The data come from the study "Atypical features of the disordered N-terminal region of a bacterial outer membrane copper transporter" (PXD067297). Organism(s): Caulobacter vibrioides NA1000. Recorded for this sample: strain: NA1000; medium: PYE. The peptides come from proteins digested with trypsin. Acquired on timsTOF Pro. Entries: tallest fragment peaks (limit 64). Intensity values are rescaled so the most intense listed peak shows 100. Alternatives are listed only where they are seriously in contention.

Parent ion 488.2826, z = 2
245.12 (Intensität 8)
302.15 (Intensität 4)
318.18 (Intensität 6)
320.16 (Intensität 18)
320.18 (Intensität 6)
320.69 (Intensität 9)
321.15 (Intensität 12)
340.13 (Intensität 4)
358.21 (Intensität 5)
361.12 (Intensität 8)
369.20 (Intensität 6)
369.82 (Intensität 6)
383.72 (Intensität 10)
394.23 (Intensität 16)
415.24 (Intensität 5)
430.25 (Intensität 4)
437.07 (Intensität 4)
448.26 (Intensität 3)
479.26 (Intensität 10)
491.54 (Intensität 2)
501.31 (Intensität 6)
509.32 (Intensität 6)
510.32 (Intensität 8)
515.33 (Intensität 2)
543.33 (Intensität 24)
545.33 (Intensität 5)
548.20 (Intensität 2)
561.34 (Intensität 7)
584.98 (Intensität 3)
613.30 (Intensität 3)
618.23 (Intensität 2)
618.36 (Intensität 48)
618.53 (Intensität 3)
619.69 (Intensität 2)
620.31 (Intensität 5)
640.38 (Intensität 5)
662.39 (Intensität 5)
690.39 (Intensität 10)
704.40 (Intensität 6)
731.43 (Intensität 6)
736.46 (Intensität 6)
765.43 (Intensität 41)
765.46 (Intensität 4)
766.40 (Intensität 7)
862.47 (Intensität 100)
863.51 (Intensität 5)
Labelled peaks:
  320.16 y3+
  448.26 y4+
  561.34 y5+
  618.36 y6+
  765.43 y7+
  862.47 y8+
  358.21 b3+
  415.24 b4+
  543.33 internal PFGLK
  640.38 internal PFGLKP
Leading candidate: LPFGLKPFG
Conf.: firm, 99%
Elemental formula: C50H74N10O10
Calculated monoisotopic mass: 974.5589 Da
Precursor error: -8.5 ppm
Share of listed intensity explained: 54%
Backbone bonds with an ion: 6 of 8
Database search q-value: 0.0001
Protein: Sphingosine kinase/diacylglycerol kinase-related protein (CCNA_01218, A0A0H3C600)
Protein positions: 242-250